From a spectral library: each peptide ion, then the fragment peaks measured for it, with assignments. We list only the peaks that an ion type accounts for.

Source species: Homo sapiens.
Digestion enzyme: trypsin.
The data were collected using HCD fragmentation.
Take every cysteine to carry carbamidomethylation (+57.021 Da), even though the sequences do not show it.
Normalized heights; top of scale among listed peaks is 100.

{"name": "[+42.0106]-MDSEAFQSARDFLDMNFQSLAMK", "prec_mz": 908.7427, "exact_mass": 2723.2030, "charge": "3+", "msms": [[101.07, 15.3, "Q immonium"], [102.05, 20.0, "E immonium"], [104.05, 32.3, "M immonium"], [120.08, 100.0, "F immonium"], [129.10, 41.2, "y1-H2O"], [130.09, 12.3, "y1-NH3"], [146.06, 25.5, "a1"], [147.11, 24.3, "y1"], [174.06, 40.8, "b1"], [199.07, 18.8, "int. SE-H2O"], [201.12, 12.3, "int. SL"], [217.08, 12.8, "int. SE"], [278.15, 18.7, "y2"], [289.08, 27.7, "b2"], [349.19, 21.7, "y3"], [358.11, 26.0, "b3-H2O"], [376.12, 15.4, "b3"], [487.15, 37.6, "b4-H2O"], [505.16, 28.4, "b4"], [549.31, 15.5, "y5"], [576.20, 32.6, "b5"], [824.43, 13.2, "y7"], [937.46, 12.8, "y16++"], [938.48, 20.9, "y8"], [1069.51, 12.7, "y9"], [1075.01, 14.6, "y18++"], [1110.53, 13.6, "y19++"], [1184.53, 17.2, "y10"], [1280.52, 18.4, "b11"]]}
Probability: 0.99

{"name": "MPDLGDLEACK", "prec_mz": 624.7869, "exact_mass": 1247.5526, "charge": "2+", "msms": [[102.06, 16.8, "E immonium"], [104.05, 66.1, "M immonium"], [129.10, 41.2, "y1-H2O"], [130.09, 24.6, "y1-NH3"], [147.11, 52.8, "y1"], [185.09, 25.0, "int. PD-CO"], [201.11, 14.1, "a2"], [201.12, 31.0, "int. DL-CO"], [213.09, 57.0, "int. PD"], [229.12, 14.6, "int. DL"], [307.14, 33.1, "y2"], [326.17, 23.2, "int. PDL"], [344.13, 32.6, "b3"], [378.18, 34.7, "y3"], [498.22, 13.3, "int. PDLGD"], [507.22, 13.0, "y4"], [559.26, 100.0, "y10++"], [620.30, 28.3, "y5"], [735.33, 13.7, "y6"], [792.36, 64.4, "y7"], [905.45, 54.8, "y8"], [1020.47, 48.5, "y9"], [1117.52, 37.8, "y10"]]}
Probability: 0.99